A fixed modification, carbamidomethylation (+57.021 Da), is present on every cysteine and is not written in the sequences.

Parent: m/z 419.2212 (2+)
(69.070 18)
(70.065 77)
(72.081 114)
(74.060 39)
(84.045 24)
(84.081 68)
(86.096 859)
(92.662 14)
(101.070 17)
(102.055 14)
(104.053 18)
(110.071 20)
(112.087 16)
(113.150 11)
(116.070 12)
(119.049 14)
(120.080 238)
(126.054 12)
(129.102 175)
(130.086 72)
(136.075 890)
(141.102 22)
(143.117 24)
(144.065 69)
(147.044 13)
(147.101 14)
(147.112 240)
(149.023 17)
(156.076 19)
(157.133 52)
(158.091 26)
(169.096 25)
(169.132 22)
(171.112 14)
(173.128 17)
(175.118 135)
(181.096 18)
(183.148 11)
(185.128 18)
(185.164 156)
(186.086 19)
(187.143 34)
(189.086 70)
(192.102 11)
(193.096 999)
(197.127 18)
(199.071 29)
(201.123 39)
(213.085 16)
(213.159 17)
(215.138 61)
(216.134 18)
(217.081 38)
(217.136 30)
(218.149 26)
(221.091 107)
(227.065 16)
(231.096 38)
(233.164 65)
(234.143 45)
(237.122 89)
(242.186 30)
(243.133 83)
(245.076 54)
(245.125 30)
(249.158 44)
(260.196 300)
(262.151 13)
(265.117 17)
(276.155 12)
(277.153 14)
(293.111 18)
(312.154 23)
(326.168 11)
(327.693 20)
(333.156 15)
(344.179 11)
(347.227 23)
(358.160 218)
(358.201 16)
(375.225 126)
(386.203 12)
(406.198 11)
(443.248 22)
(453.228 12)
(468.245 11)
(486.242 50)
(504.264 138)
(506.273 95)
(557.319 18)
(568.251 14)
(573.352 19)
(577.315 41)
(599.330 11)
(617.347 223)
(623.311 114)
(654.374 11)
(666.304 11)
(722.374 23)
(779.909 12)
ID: GYIEDLK (secure)
PTMs: none
Monoisotopic mass: 836.4280 Da
Precursor error: -0.2 ppm
Intensity explained: 65%
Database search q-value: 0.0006
Measured neutral mass: 836.428 Da
Stretches of unproven order: G1-Y2
Peak labels: 193.096 a2; 136.075 imm(Y); 86.096 imm(L/I); 260.196 y2; 147.112 y1; 617.347 y5; 358.160 int. IED; 129.102 y1-H2O; 504.264 y4; 375.225 y3; 221.091 b2; 243.133 int. IE; 130.086 y1-NH3; 84.081 imm(K-NH3); 215.138 int. IE-CO; 245.076 int. ED; 249.158 int. YI-CO; 217.081 int. ED-CO; 242.186 y2-H2O; 84.045 imm(E-H2O); 227.065 int. ED-H2O; 277.153 int. YI; 102.055 imm(E); 406.198 int. YIE

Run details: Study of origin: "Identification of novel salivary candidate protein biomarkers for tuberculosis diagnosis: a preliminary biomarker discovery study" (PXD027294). Species: Homo sapiens. Experimental condition: material: saliva. Protein digestion was performed with trypsin. Instrument: Q Exactive, HCD.